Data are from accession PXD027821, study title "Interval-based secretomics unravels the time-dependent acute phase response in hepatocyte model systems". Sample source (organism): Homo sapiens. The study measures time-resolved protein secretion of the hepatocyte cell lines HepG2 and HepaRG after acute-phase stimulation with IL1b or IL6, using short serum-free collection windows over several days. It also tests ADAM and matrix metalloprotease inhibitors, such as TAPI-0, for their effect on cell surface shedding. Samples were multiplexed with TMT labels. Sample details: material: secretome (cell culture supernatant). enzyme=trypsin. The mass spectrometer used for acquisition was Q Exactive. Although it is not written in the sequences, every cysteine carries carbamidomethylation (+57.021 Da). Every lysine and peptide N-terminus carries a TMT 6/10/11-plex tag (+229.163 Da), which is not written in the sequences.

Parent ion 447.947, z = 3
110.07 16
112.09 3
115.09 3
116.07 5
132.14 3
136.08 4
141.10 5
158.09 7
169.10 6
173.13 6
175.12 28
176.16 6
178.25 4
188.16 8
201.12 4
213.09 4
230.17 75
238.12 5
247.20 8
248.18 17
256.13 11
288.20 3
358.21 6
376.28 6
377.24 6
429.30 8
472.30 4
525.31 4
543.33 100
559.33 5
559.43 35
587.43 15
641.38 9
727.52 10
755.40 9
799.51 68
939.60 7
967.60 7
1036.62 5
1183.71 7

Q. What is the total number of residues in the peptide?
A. 8 residues long.

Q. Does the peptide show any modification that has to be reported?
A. No, there is none to report.

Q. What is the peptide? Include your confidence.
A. KPDPASLR, high, 99%

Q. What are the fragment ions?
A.
112.09  immonium R-NH3
141.10  int PA-CO
158.09  y1-NH3
169.10  int PA
173.13  int SL-CO
175.12  y1
201.12  int SL
213.09  int PD
230.17  intact tag
238.12  int PAS-H2O
256.13  int PAS
288.20  y2
358.21  y3-NH3
525.31  y5-H2O
543.33  y5
559.43  a1
587.43  b1
755.40  y7
799.51  b3
939.60  a5
967.60  b5
1036.62  b6-H2O

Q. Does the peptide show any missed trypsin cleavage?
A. None present.

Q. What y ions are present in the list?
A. y1, y2, y5 and y7.

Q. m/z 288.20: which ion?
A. Peak m/z 288.20 -> y2: the last 2 residues (LR), charge 1+.

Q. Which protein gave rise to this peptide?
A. Anamorsin (CIAPIN1, Q6FI81), residues 226 to 233.